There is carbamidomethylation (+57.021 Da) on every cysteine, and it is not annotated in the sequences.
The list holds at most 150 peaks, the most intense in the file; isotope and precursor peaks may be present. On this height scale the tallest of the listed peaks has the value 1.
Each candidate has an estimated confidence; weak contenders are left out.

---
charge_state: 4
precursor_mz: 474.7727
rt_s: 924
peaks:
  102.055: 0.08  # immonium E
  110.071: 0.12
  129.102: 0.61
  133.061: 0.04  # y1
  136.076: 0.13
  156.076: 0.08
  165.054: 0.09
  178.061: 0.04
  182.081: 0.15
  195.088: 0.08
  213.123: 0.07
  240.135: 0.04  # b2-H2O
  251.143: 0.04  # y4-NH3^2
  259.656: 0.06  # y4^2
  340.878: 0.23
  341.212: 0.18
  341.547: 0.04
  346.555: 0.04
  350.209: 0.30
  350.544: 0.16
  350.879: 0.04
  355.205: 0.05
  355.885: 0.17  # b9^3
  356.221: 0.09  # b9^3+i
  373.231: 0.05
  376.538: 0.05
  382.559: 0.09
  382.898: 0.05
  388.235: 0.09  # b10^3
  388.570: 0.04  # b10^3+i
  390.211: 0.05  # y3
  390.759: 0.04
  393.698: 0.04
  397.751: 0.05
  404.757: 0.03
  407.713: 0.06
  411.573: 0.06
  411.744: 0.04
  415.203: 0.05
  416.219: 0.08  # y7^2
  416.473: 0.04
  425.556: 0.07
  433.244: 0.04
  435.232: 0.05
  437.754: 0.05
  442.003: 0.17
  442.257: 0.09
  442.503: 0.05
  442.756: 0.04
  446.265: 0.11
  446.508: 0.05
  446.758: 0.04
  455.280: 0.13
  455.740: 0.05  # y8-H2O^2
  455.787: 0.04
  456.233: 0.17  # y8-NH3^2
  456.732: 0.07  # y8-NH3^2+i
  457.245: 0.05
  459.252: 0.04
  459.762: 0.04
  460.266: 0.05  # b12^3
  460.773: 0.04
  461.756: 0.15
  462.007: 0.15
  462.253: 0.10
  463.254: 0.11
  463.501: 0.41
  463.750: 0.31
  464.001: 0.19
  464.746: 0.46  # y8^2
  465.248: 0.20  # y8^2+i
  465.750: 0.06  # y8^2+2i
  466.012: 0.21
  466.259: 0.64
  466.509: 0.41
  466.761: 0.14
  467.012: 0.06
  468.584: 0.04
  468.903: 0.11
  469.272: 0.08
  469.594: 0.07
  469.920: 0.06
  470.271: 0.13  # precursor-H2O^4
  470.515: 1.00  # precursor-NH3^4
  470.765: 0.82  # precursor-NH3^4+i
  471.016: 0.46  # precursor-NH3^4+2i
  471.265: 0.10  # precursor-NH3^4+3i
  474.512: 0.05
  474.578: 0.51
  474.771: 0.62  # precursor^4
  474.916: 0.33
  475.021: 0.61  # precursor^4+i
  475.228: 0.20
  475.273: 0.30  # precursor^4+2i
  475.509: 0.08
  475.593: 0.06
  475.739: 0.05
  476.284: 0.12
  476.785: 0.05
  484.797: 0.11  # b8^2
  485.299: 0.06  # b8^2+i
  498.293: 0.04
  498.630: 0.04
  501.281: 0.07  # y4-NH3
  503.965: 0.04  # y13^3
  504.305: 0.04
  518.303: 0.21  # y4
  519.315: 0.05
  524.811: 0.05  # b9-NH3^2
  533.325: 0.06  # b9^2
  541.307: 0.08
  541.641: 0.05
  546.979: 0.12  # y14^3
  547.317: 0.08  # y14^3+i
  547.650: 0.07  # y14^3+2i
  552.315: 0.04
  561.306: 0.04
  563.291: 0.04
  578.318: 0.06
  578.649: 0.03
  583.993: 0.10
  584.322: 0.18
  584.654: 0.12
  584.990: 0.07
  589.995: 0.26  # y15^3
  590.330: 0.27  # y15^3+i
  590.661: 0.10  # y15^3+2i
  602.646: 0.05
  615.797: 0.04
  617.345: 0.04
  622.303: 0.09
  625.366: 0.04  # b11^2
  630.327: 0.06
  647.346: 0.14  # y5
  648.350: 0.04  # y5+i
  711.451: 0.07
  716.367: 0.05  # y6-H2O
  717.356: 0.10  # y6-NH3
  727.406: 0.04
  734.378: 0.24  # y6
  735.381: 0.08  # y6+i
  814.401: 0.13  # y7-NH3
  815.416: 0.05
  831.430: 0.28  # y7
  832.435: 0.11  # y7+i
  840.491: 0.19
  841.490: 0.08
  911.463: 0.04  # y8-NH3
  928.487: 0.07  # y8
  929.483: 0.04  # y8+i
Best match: KEEARKLLPPSEKRTN [confident]
Modified residues: none
Molecular formula: C81H142N26O26
Calculated monoisotopic mass: 1895.0589 Da
Precursor error: +1.5 ppm
Share of listed intensity explained: 45%
Bond coverage: 10 of 15
Observed mass: 1895.062 Da
Peptide ends: one end was not made by the enzyme

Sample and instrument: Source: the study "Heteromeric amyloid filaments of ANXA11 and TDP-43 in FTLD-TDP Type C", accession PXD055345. Taxon: Homo sapiens. The sample: material: prefrontal cortex, sarkosyl-insoluble filament extract; clinical group: FTLD-TDP type C; extract: sarkosyl-insoluble, chymotrypsin digest; fraction: 2. The digest was prepared with chymotrypsin. Run on Q Exactive Plus, fragmented with HCD.